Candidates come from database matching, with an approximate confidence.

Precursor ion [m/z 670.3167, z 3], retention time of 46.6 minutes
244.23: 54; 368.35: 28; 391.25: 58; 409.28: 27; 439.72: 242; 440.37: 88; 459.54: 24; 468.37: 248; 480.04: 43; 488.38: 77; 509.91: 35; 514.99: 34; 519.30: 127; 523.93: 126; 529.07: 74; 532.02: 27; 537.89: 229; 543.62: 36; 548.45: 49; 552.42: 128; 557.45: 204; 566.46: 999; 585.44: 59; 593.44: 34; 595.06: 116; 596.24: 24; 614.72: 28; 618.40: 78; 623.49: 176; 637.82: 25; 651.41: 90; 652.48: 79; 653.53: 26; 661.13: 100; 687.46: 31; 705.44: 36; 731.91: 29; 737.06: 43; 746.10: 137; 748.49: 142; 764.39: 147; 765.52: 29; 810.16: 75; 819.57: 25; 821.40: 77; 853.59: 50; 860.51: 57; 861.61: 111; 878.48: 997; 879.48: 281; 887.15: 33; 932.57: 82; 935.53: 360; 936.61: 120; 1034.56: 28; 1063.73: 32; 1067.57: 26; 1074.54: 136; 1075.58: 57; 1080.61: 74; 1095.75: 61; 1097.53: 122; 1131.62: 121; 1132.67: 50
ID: HDEGPDIGGPVGPYVQSER
Chance of being right: 0.99
Mods: none | Elemental formula: C86H129N25O31 | Intensity explained: 70% | Bond coverage: 11 of 18 | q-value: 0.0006 | Protein's organism: Butyrivibrio fibrisolvens | Order not shown by the fragments: H1-D6, P13-Y14, E18-R19
What each peak is: 391.25 y3 | 439.72 b9 2+ | 468.37 y8 2+ | 488.38 b10 2+ | 519.30 y4 | 537.89 b11 2+ | 557.45 b12-H2O 2+ or y10-H2O 2+ | 566.46 y10 2+ or b12 2+ | 595.06 y11 2+ | 618.40 y5 | 623.49 y12 2+ | 651.41 b6 | 746.10 b15 2+ | 764.39 b7 | 765.52 b7 M+1 | 810.16 b16 2+ | 821.40 b8 | 853.59 b17 2+ | 878.48 y7 | 879.48 y7 M+1 | 935.53 y8 | 1034.56 y9 | 1074.54 b11 | 1075.58 b11 M+1 | 1131.62 y10 or b12

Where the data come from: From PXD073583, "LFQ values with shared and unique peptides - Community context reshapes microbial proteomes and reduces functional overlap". Synthetic consortia of gut-derived bacteria were grown as single cultures, pairwise cultures and four-member communities in YCFA medium with wheat straw fiber or fructose as the carbon source. Proteomes of cell pellets and supernatants were profiled to test how community partners, versus carbon source, shape each species' protein abundance and functional overlap. Recorded for this sample: medium: YCFA medium. Protease: trypsin. Ion dissociation was performed by CID. Fragment tolerance: 0.5 m/z.